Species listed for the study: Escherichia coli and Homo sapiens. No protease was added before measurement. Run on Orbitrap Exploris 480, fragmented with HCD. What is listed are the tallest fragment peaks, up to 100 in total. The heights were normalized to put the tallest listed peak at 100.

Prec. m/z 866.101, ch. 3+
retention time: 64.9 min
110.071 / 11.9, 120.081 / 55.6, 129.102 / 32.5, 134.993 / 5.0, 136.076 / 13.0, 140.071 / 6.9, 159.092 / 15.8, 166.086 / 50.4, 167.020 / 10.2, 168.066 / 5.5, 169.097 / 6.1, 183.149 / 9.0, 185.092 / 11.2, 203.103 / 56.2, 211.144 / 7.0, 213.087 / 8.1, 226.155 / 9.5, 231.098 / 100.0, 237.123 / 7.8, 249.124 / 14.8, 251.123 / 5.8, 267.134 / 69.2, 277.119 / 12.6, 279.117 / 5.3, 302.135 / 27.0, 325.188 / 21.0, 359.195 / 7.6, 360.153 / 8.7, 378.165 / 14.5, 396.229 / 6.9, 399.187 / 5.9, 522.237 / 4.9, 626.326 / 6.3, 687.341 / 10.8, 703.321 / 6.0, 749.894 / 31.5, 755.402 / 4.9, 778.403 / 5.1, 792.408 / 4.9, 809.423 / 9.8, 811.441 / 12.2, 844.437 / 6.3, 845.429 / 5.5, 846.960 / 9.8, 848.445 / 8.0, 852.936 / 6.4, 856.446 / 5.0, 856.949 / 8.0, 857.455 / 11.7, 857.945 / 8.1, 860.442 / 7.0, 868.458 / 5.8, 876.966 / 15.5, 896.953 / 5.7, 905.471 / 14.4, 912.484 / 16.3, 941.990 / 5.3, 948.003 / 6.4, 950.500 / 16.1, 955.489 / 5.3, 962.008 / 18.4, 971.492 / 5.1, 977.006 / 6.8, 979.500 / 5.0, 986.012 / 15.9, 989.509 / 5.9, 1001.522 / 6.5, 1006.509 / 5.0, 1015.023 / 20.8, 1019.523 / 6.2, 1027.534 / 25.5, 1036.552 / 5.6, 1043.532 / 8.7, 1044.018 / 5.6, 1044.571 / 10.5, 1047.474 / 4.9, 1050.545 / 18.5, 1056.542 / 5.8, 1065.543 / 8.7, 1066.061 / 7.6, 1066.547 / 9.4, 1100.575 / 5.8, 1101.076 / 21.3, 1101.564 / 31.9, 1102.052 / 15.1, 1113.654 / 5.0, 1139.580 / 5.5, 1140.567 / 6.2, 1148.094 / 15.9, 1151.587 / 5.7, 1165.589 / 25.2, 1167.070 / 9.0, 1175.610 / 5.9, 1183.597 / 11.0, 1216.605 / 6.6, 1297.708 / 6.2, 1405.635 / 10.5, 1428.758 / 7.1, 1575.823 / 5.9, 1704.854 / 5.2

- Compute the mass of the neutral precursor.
  That works out to 2595.281 Da: (m/z − 1.00728) × 3.

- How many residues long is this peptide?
  Length: 22 residues.

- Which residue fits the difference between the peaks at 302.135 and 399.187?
  A residue mass of 97.053, that of proline (P), matches the observed gap of 97.052.

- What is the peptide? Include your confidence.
  TEAPLNPKANREKMTQIMFETF
Reliability: high

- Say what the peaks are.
  y1 166.086; y2 267.134; y16²⁺ 986.012; y19²⁺ 1148.094; y20²⁺ 1183.597; b2 231.098; b3 302.135; b4 399.187; b6 626.326; b10 1036.552; b16²⁺ 905.471; b17²⁺ 962.008; b18²⁺ 1027.534; b19²⁺ 1101.076; b20²⁺ 1165.589; y2-H2O 249.124; y3-H2O 378.165; y16-H2O²⁺ 977.006; y19-NH3²⁺ 1139.580; b2-H2O 213.087; b10-NH3 1019.523; b11-NH3 1175.610; b16-NH3²⁺ 896.953; a2 203.103; precursor-NH3³⁺ 860.442; AP internal 169.097; PL-CO internal 183.149; PL internal 211.144; PK internal 226.155; MF-CO internal 251.123; FE internal 277.119; MF internal 279.117; PLN internal 325.188; imm. F 120.081

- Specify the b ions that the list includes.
  b2, b3, b4, b6, b10, b16, b17, b18, b19 and b20.

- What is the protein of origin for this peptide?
  Actin, cytoplasmic 2 (ACTG1, P63261, Homo sapiens), residues 106 to 127 (shared; other genes: 9).

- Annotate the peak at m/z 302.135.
  m/z 302.135, ion b3, the first 3 residues (TEA), charge 1+.